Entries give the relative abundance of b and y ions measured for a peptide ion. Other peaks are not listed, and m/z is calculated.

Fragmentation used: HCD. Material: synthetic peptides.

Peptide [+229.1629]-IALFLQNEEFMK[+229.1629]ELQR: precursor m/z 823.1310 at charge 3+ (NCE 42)
175.119 <47> = y(1)
303.178 <9> = y(2)
343.254 <70> = b(1)
414.291 <96> = b(2)
416.262 <24> = y(3)
451.785 <4> = y(5) 2+
517.305 <4> = y(6) 2+
527.375 <100> = b(3)
545.304 <9> = y(4)
590.839 <7> = y(7) 2+
655.360 <5> = y(8) 2+
674.444 <75> = b(4)
719.882 <2> = y(9) 2+
776.903 <2> = y(10) 2+
787.528 <23> = b(5)
840.932 <3> = y(11) 2+
897.474 <2> = y(12) 2+
902.562 <5> = y(5)
915.586 <7> = b(6)
971.009 <2> = y(13) 2+
1026.566 <2> = b(13) 2+
1027.551 <3> = y(14) 2+
1029.629 <3> = b(7)
1033.603 <4> = y(6)
1180.671 <5> = y(7)
1287.715 <1> = b(9)
1309.714 <4> = y(8)
1438.756 <2> = y(9)
1552.799 <2> = y(10)

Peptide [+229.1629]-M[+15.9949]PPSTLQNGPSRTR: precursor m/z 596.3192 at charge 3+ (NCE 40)
175.119 <47> = y(1)
276.167 <16> = y(2)
308.680 <8> = y(5) 2+
337.191 <100> = y(6) 2+
377.206 <46> = b(1)
394.212 <7> = y(7) 2+
458.241 <8> = y(8) 2+
474.258 <2> = b(2)
514.783 <11> = y(9) 2+
565.307 <9> = y(10) 2+
608.823 <4> = y(11) 2+
616.353 <9> = y(5)
657.350 <44> = y(12) 2+
658.343 <14> = b(4)
673.374 <29> = y(6)
705.876 <97> = y(13) 2+
759.391 <22> = b(5)
787.417 <12> = y(7)
872.475 <7> = b(6)
915.476 <9> = y(8)
1313.692 <5> = y(12)
1410.745 <3> = y(13)

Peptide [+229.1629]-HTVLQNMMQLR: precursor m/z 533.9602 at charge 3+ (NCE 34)
175.119 <23> = y(1)
184.118 <4> = b(1) 2+
234.642 <31> = b(2) 2+
274.155 <1> = y(4) 2+
284.176 <47> = b(3) 2+
288.203 <15> = y(2)
339.675 <2> = y(5) 2+
340.718 <27> = b(4) 2+
367.229 <40> = b(1)
404.748 <34> = b(5) 2+
416.262 <33> = y(3)
460.726 <1> = y(7) 2+
461.769 <30> = b(6) 2+
468.277 <86> = b(2)
527.289 <6> = b(7) 2+
547.302 <67> = y(4)
567.345 <100> = b(3)
678.343 <34> = y(5)
680.429 <41> = b(4)
792.385 <70> = y(6)
808.488 <9> = b(5)
920.444 <30> = y(7)
922.531 <4> = b(6)
1033.528 <12> = y(8)

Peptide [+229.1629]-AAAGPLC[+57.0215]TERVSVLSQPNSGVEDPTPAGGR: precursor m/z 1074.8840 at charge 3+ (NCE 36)
175.119 <5> = y(1)
289.162 <1> = y(3)
301.207 <9> = b(1)
372.244 <11> = b(2)
443.282 <8> = b(3)
457.252 <5> = y(5)
500.303 <4> = b(4)
628.835 <2> = b(10) 2+
655.352 <100> = y(7)
677.323 <1> = y(14) 2+
710.440 <4> = b(6)
721.885 <2> = b(12) 2+
770.379 <3> = y(8)
771.419 <4> = b(13) 2+
827.961 <4> = b(14) 2+
870.471 <3> = b(7)
871.477 <5> = b(15) 2+
899.422 <3> = y(9)
935.506 <15> = b(16) 2+
971.518 <3> = b(8)
1041.054 <4> = b(18) 2+
1055.512 <3> = y(11)
1062.046 <3> = y(21) 2+
1100.561 <4> = b(9)
1113.081 <4> = b(20) 2+
1142.544 <3> = y(12)
1162.615 <3> = b(21) 2+
1227.136 <3> = b(22) 2+
1284.650 <36> = b(23) 2+
1353.639 <8> = y(14)
1362.174 <3> = y(26) 2+
1461.722 <2> = y(29) 2+
1568.730 <2> = y(16)

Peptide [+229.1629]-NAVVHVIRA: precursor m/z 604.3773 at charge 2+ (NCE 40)
246.156 <12> = y(2)
344.213 <22> = b(1)
359.240 <8> = y(3)
375.727 <79> = b(5) 2+
415.250 <28> = b(2)
425.261 <15> = b(6) 2+
458.309 <6> = y(4)
514.319 <52> = b(3)
559.853 <9> = b(8) 2+
595.367 <8> = y(5)
613.387 <100> = b(4)
694.436 <12> = y(6)
750.446 <20> = b(5)
793.504 <12> = y(7)
849.514 <6> = b(6)
864.541 <10> = y(8)

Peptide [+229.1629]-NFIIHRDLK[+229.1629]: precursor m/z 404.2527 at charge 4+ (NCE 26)
299.854 <5> = y(5) 3+
337.541 <5> = b(6) 3+
344.213 <18> = b(1)
376.276 <3> = y(1)
380.748 <5> = y(4) 2+
449.277 <60> = y(5) 2+
489.360 <2> = y(2)
491.282 <56> = b(2)
505.819 <100> = y(6) 2+
562.361 <6> = y(7) 2+
604.366 <16> = b(3)
717.450 <1> = b(4)
854.509 <1> = b(5)

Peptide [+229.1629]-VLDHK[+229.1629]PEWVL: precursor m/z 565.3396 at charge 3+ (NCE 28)
132.102 <2> = y(1)
231.170 <4> = y(2)
347.708 <3> = b(4) 2+
417.250 <4> = y(3)
526.337 <100> = b(5) 2+
557.350 <7> = b(3)
569.335 <2> = y(7) 2+
574.863 <1> = b(6) 2+
639.385 <14> = b(7) 2+
643.345 <14> = y(5)
694.409 <1> = b(4)
732.424 <11> = b(8) 2+
781.958 <4> = b(9) 2+
1000.603 <1> = y(6)

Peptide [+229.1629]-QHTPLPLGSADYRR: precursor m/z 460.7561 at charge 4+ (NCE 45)
166.114 <1> = y(2) 2+
175.119 <75> = y(1)
247.645 <32> = y(3) 2+
248.147 <40> = b(2) 2+
298.671 <17> = b(3) 2+
305.159 <1> = y(4) 2+
340.677 <1> = y(5) 2+
347.198 <3> = b(4) 2+
358.229 <100> = b(1)
384.193 <3> = y(6) 2+
412.704 <10> = y(7) 2+
452.266 <3> = b(6) 2+
469.246 <13> = y(8) 2+
494.283 <12> = y(3)
495.288 <41> = b(2)
517.773 <15> = y(9) 2+
574.315 <1> = y(10) 2+
596.335 <8> = b(3)
609.310 <1> = y(4)
767.379 <1> = y(6)
824.401 <5> = y(7)
937.485 <2> = y(8)
1034.538 <1> = y(9)

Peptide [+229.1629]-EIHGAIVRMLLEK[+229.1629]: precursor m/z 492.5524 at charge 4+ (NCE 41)
305.182 <26> = b(3) 2+
333.692 <17> = b(4) 2+
359.213 <100> = b(1)
369.211 <16> = b(5) 2+
376.276 <43> = y(1)
425.753 <11> = b(6) 2+
472.297 <91> = b(2)
499.304 <2> = y(11) 3+
505.318 <26> = y(2)
509.818 <4> = y(6) 2+
553.338 <6> = b(8) 2+
559.352 <10> = y(7) 2+
609.356 <2> = b(3)
615.894 <13> = y(8) 2+
618.402 <20> = y(3)
618.858 <2> = b(9) 2+
651.412 <19> = y(9) 2+
666.377 <4> = b(4)
675.400 <5> = b(10) 2+
679.923 <65> = y(10) 2+
731.486 <13> = y(4)
737.414 <5> = b(5)
748.453 <4> = y(11) 2+
850.498 <4> = b(6)
862.527 <14> = y(5)

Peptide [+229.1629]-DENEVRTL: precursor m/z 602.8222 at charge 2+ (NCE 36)
132.102 <3> = y(1)
233.150 <11> = y(2)
345.197 <21> = b(1)
389.251 <3> = y(3)
474.240 <17> = b(2)
486.751 <29> = b(6) 2+
488.319 <53> = y(4)
537.275 <8> = b(7) 2+
588.283 <29> = b(3)
617.362 <4> = y(5)
717.325 <100> = b(4)
731.405 <16> = y(6)
816.394 <27> = b(5)
860.447 <36> = y(7)

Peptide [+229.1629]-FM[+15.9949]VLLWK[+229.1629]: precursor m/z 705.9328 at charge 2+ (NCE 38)
376.276 <92> = y(1)
377.239 <72> = b(1)
524.274 <28> = b(2)
562.355 <100> = y(2)
623.342 <20> = b(3)
675.439 <66> = y(3)
736.427 <24> = b(4)
788.523 <42> = y(4)
849.511 <17> = b(5)
887.592 <16> = y(5)
1034.627 <3> = y(6)
1035.590 <6> = b(6)

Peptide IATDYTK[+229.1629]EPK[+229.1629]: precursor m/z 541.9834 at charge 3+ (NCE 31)
185.128 <25> = b(2)
237.168 <6> = y(2) 2+
286.176 <5> = b(3)
376.276 <20> = y(1)
401.203 <3> = b(4)
473.328 <71> = y(2)
480.318 <23> = y(4) 2+
511.790 <2> = b(7) 2+
530.842 <40> = y(5) 2+
602.371 <16> = y(3)
612.374 <45> = y(6) 2+
669.887 <36> = y(7) 2+
720.411 <100> = y(8) 2+
755.930 <52> = y(9) 2+